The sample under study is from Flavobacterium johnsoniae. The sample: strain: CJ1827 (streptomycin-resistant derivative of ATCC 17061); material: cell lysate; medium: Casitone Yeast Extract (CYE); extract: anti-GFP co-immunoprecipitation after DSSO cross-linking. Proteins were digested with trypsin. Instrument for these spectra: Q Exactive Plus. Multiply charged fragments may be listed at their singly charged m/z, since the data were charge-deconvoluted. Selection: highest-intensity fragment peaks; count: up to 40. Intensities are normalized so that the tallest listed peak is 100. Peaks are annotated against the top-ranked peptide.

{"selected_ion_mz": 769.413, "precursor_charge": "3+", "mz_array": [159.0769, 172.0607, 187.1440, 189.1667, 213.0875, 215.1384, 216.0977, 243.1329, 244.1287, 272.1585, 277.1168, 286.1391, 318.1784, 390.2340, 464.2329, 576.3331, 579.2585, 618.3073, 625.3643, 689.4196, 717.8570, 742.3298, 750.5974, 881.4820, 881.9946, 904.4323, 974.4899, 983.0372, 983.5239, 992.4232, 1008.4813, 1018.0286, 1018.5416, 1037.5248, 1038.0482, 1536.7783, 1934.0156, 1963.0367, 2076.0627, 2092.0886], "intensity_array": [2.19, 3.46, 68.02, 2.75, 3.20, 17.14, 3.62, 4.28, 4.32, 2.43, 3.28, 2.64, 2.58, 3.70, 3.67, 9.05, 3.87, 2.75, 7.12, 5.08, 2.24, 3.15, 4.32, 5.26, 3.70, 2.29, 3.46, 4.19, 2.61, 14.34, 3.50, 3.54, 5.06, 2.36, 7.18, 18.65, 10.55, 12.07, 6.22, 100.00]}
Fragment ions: 390.2340 -> y3 +KDK | 576.3331 -> y5 +SV | 689.4196 -> y6 +I | 881.4820 -> y15(2+) | 1934.0156 -> y17 +GD | 1018.0286 -> y18(2+) +T | 2092.0886 -> y19 +G | 215.1384 -> b2 +TL | 272.1585 -> b3 +G | 992.4232 -> b9 | 244.1287 -> y2-H2O | 1037.5248 -> y19-H2O(2+) | 1038.0482 -> y19-NH3(2+) | 187.1440 -> a2 | 159.0769 -> internal-GT | 216.0977 -> internal-GTG | 286.1391 -> internal-DGL
ID: TLGTGDFE[Carbamidomethyl]NVKDGLLISVKDK
Reliability: 20%
Close rivals: TLGTGDFENVKD[Carbamidomethyl]GLLISVKDK (10%); TLGTGDFENVK[Carbamidomethyl]DGLLISVKDK (5%)
Positional isomers that this scan does not fully resolve.
Measured neutral mass: 2305.217 Da